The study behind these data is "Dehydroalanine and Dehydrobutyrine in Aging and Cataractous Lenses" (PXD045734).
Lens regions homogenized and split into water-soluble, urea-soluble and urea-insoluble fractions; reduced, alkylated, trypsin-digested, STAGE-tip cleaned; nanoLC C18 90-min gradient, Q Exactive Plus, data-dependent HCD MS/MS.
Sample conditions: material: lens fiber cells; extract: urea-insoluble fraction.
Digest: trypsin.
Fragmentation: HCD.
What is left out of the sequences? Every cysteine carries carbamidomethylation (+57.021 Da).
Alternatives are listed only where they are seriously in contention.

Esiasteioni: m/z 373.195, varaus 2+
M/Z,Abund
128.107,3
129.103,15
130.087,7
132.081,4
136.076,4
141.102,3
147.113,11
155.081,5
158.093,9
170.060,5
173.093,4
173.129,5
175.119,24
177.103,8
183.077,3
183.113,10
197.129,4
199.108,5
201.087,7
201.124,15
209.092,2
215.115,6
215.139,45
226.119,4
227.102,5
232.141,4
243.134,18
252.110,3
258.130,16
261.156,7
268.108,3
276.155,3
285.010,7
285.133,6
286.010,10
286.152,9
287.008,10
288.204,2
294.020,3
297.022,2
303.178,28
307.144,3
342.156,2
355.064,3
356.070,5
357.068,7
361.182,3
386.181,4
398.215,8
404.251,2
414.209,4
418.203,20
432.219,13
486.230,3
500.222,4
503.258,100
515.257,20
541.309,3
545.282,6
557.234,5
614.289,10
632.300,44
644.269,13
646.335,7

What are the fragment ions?
y1 175.12; y2 232.14; y3 303.18; y4 432.22; y5 503.26; y6 632.30; b2 243.13; y1-NH3 158.09; y2-NH3 215.12; y3-NH3 286.15; y4-H2O 414.21; y5-NH3 486.23; y6-H2O 614.29; a2 215.14; int. EA-CO 173.09; int. EA-H2O 183.08; int. EA 201.09

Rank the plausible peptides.
LEAEAGR
Confidence: 99%

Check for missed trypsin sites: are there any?
The peptide contains none.

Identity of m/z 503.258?
The peak at m/z 503.258 is y5: the last 5 residues (AEAGR), charge 1+.